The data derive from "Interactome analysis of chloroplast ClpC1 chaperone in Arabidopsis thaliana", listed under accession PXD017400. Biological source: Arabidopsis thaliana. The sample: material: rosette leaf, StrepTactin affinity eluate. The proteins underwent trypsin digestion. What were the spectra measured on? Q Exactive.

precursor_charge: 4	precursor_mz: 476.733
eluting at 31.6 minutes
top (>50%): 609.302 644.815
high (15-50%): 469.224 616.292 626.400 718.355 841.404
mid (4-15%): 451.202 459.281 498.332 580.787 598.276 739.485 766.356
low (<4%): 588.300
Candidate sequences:
#1 HSPFFAGYRPQFYMR: secure
Mods: none
Share of listed intensity explained: 86%
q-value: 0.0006
Precursor neutral mass: 1902.903 Da
Residues the ladder does not order: H1-F4, G7-R9, Y13-R15
Ions assigned: y9^2 609.302, b11^2 644.815, b4 469.224, y6 841.404, b5 616.292, b12^2 718.355, b10^2 580.787, b5-H2O 598.276, b4-H2O 451.202, a5 588.300